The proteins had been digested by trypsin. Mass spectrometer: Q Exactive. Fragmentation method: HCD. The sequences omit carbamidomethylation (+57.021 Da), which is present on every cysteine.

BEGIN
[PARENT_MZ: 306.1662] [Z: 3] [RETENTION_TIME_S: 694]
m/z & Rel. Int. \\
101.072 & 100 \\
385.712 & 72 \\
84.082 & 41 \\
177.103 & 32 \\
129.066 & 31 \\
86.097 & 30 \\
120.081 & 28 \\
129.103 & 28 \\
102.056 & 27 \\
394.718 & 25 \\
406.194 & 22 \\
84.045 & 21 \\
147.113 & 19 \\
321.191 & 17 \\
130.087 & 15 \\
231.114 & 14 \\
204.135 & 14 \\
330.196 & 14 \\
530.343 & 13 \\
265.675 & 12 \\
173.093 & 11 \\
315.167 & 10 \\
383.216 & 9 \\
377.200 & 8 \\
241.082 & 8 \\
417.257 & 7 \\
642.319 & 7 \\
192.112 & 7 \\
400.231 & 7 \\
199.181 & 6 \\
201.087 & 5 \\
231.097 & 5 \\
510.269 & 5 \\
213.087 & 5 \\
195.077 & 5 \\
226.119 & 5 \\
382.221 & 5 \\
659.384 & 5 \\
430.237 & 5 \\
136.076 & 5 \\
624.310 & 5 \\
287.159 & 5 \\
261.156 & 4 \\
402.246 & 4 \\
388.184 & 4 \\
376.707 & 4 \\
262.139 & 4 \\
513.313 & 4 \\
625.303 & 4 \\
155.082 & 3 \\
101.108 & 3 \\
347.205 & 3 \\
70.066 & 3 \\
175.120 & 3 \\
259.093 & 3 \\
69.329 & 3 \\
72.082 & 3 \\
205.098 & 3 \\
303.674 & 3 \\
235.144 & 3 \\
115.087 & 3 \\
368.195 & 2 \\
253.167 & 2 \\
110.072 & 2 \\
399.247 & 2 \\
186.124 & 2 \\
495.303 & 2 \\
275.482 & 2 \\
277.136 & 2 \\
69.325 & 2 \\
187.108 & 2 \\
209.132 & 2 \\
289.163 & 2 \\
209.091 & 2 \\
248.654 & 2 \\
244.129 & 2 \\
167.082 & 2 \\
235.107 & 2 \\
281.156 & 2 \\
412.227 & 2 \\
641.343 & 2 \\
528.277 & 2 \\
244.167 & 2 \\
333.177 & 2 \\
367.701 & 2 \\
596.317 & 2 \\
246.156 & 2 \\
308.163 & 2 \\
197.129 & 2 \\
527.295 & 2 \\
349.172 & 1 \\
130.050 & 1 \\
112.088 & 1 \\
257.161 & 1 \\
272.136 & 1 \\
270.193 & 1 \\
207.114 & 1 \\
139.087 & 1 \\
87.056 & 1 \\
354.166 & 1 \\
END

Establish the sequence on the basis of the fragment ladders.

The precursor is at m/z 306.1662, its charge is 3+, and its neutral mass is 915.477 Da.

y-ion ladder, read starting at the C-terminus, from H2O plus a proton (19.018):
y1 147.113: +128.095 = K
y2 261.156: +114.043 = N
y3 417.257: +156.101 = R
y4 530.343: +113.086 = L/I
y5 659.384: +129.041 = E
Between the last y ion and the whole peptide (MH+): 257.10 = a gap (could be A + W, or C(+57.02) + P, or E + Q, in either order)

Partial sequence: [257.10]ELRNK. Any L could be I.

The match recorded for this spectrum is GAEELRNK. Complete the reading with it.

- GAE: calculated 257.101, observed 257.10
Total: 915.477 Da calculated, 915.477 Da from the precursor.

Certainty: very high, 99%
Peak assignments:
y1	147.11
y2	261.16
y3	417.26
y3^2+	209.13
y4	530.34
y4^2+	265.68
y5	659.38
y5^2+	330.20
y6^2+	394.72
y7^2+	430.24
y7^3+	287.16
b2	129.07
y1-18	129.10
y1-17	130.09
y2-17	244.13
y3-18	399.25
y3-17	400.23
y4-17	513.31
y4-17^2+	257.16
y5-18^2+	321.19
y6-18^2+	385.71
a2	101.07
int(AE-28)	173.09
int(AE)	201.09
int(EE-28)	231.10
int(EE-18)	241.08
int(EE)	259.09
int(LR)	270.19
int(EELR)	528.28
immonium E-18	84.05
immonium K-17	84.08
immonium L/I	86.10
immonium N	87.06
immonium K	101.11
immonium E	102.06
immonium R-17	112.09